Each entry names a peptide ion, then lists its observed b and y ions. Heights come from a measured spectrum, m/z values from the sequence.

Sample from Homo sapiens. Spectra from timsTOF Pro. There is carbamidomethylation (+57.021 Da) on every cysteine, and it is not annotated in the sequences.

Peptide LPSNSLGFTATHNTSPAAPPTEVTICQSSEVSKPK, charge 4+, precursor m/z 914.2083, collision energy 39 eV
244.166	98	y2
412.219	47	b4
459.293	17	y4
499.251	65	b5
558.361	90	y5
575.282	16	y10++
612.335	30	b6
613.812	83	b12++
670.833	80	b13++
721.357	100	b14++
764.873	77	b15++
774.436	77	y7
848.918	96	b17++
861.468	51	y8
884.437	84	b18++
932.963	44	b19++
943.980	42	y17++
979.499	49	y18++
989.526	68	y9
1063.544	76	y20++
1096.535	68	b22++
1149.557	24	y10

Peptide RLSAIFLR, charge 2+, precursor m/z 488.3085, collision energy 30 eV
428.262	72	b4
435.271	100	y3
541.346	78	b5
619.393	56	y5
688.414	34	b6
819.509	68	y7

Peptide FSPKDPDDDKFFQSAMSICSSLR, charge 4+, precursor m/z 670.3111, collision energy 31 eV
368.195	69	y6++
462.267	50	y4
575.282	49	b5
620.295	44	y11++
622.298	100	y5
735.382	58	y6
822.414	75	y7
953.454	9	y8

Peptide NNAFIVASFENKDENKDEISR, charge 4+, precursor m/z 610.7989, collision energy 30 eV
300.130	36	b3
447.199	65	b4
504.278	64	y4
619.305	47	y5
674.329	29	y11++
738.850	100	y12++
747.400	25	y6
847.394	88	b15++
855.900	45	y14++
861.442	14	y7
891.419	6	y15++
940.953	60	y16++
1105.512	23	y9
1106.548	42	y19++
1233.607	29	y10

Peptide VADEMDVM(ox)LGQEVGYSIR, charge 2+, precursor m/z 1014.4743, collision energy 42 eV
375.235	68	y3
415.182	86	b4
595.320	100	y5
661.250	30	b6
760.318	31	b7
823.431	23	y7
907.354	20	b8
1020.438	44	b9
1077.459	34	b10
1121.595	24	y10
1205.518	41	b11
1653.714	24	b15

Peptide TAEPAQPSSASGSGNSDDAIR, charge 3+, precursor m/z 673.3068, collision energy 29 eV
539.742	46	y11++
575.260	32	y12++
589.294	14	y5
598.283	50	b6
618.776	42	y13++
676.326	31	y6
710.819	8	y15++
782.368	45	b8
790.369	18	y7
847.390	42	y8
858.893	100	y18++
934.422	88	y9
940.437	32	b10
991.444	58	y10
1078.476	43	y11

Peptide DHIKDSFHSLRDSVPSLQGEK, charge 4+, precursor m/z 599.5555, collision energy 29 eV
366.177	12	b3
461.235	14	y4
574.320	53	y5
661.352	27	y6
668.841	73	b11++
758.404	53	y7
776.908	86	y14++
819.405	100	b14++
911.448	20	b16++
951.471	32	y17++

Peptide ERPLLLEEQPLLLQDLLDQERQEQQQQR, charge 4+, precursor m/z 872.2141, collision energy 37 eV
490.774	93	b8++
554.803	53	b9++
603.330	55	b10++
659.872	69	b11++
716.414	73	b12++
722.456	41	b6
851.499	60	b7
907.443	100	y14++
971.472	60	y15++
980.541	66	b8
1028.014	44	y16++
1084.556	45	y17++
1108.600	22	b9
1189.625	51	y19++

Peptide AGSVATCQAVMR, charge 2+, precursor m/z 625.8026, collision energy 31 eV
306.159	49	y2
315.166	78	b4
386.203	35	b5
405.228	89	y3
476.265	59	y4
487.251	31	b6
604.324	63	y5
647.282	49	b7
764.354	60	y6
775.340	35	b8
846.377	21	b9
865.402	50	y7
936.439	100	y8
945.446	28	b10
1035.507	28	y9
1076.486	13	b11
1122.539	42	y10

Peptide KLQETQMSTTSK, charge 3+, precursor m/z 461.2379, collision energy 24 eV
234.145	38	y2
335.193	31	y3
370.245	51	b3
436.240	49	y4
499.287	35	b4
523.272	100	y5
524.261	39	b9++
600.335	73	b5
618.300	45	b11++
654.313	32	y6
728.394	64	b6
782.371	38	y7